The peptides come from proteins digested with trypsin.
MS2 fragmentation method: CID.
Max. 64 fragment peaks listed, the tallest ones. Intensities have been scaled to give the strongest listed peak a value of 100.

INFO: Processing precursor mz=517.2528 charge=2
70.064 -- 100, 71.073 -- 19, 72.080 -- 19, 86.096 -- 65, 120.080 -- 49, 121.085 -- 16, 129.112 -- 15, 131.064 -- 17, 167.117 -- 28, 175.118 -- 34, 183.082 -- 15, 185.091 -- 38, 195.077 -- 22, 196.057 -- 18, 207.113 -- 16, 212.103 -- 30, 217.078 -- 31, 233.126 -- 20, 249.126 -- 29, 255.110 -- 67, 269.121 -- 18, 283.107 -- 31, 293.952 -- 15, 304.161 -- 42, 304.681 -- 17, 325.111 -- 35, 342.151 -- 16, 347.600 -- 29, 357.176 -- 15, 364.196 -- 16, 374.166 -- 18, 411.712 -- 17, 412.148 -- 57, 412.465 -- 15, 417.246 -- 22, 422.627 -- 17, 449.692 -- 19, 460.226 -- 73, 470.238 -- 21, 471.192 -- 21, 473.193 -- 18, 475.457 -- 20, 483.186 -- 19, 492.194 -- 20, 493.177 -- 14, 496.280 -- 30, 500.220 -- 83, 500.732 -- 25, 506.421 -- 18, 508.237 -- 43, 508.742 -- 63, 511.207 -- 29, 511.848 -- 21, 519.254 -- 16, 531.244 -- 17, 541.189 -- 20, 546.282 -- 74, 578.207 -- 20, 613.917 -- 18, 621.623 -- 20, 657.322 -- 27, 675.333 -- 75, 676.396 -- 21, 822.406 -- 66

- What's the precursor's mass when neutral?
  The calculation (m/z − 1.00728) × 2 returns 1032.491 Da.

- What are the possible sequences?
  NPFEEIER
Assignment confidence: 99%

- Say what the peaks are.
  y1 (175.118), y2 (304.161), y3 (417.246), y4 (546.282), y5 (675.333), y6 (822.406), y7²⁺ (460.226), b2 (212.103), y5-H2O (657.322), b2-NH3 (195.077), b3-NH3 (342.151), b4-NH3 (471.192), p-H2O²⁺ (508.237), p-NH3²⁺ (508.742), imm(P) (70.064), imm(L/I) (86.096), imm(F) (120.080), imm(R) (129.112)